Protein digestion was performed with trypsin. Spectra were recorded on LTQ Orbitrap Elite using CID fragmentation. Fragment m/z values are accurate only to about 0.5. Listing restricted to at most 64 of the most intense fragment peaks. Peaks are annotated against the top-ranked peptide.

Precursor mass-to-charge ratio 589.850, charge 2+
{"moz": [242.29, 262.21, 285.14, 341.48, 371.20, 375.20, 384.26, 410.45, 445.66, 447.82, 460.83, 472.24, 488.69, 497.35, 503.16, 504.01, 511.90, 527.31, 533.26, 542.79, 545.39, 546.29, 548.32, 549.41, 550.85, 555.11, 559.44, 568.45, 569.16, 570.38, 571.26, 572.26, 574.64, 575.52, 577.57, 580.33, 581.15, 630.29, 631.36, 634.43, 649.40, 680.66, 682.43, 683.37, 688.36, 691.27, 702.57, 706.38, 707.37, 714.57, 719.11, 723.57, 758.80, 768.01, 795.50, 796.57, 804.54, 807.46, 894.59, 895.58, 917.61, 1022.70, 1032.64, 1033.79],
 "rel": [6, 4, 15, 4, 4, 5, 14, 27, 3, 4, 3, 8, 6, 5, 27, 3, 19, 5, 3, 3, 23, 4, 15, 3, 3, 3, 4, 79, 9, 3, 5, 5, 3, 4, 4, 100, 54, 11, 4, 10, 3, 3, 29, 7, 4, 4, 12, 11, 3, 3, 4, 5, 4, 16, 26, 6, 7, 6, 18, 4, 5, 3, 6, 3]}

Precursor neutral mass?
A neutral mass of 1177.685 Da follows from (m/z − 1.00728) × 2.

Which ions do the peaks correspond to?
  262.21 y2
  285.14 b2
  375.20 y3
  384.26 b3
  447.82 y8(2+)
  497.35 b4
  511.90 y9(2+)
  527.31 y5-18
  545.39 y5
  546.29 y5+i
  634.43 b5
  682.43 y6
  683.37 y6+i
  795.50 y7
  796.57 y7+i
  804.54 b7
  894.59 y8
  895.58 y8+i
  917.61 b8
  1022.70 y9
  1032.64 b9
  1033.79 b9+i

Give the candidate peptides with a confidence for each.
{"(carb)-IQVIHGLLDK": "good"}

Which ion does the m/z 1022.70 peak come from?
That peak, m/z 1022.70, is y9: the last 9 residues (QVIHGLLDK), charge 1+.

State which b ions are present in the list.
b2, b3, b4, b5, b7, b8 and b9.

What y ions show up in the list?
y2, y3, y5, y6, y7, y8 and y9.

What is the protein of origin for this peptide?
Thioredoxin-like fold domain-containing protein (BAE27_02920, A0A1E7YPZ8), residues 173 to 182 (other genes whose proteins hold it: 1).